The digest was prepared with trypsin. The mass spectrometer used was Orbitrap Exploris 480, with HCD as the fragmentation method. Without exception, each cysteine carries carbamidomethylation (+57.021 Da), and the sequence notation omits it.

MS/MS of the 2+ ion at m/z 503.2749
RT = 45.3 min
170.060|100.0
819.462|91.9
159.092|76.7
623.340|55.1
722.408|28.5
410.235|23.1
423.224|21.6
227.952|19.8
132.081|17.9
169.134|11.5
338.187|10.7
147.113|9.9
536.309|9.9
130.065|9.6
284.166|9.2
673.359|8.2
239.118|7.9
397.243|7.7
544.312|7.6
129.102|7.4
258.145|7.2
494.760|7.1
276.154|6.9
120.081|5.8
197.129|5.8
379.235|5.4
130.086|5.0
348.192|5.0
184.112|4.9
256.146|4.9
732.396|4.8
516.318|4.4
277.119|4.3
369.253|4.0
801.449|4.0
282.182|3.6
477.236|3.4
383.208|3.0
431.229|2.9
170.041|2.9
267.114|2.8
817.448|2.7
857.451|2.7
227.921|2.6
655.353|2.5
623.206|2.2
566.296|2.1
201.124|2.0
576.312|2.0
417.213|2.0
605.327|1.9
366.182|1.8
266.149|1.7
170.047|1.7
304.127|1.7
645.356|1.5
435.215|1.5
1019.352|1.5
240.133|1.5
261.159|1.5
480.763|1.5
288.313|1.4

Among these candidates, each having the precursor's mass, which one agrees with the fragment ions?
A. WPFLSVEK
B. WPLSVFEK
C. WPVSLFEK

Candidate C. Counting the matched b and y ions gives 5 for A, 6 for B and 9 for C.

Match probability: 0.99
Peak annotations: 120.08 -> imm(F), 129.10 -> y1-H2O, 130.09 -> y1-NH3, 147.11 -> y1, 159.09 -> imm(W), 169.13 -> PV-CO internal, 197.13 -> PV internal, 201.12 -> SL internal, 256.15 -> a2, 258.15 -> y2-H2O, 261.16 -> LF internal, 276.15 -> y2, 277.12 -> FE internal, 348.19 -> SLF internal, 383.21 -> b3, 397.24 -> PVSL internal, 410.24 -> y7++, 423.22 -> y3, 477.24 -> SLFE internal, 494.76 -> precursor-NH3++, 536.31 -> y4, 544.31 -> PVSLF internal, 605.33 -> y5-H2O, 623.34 -> y5, 673.36 -> PVSLFE internal, 722.41 -> y6, 801.45 -> y7-H2O, 819.46 -> y7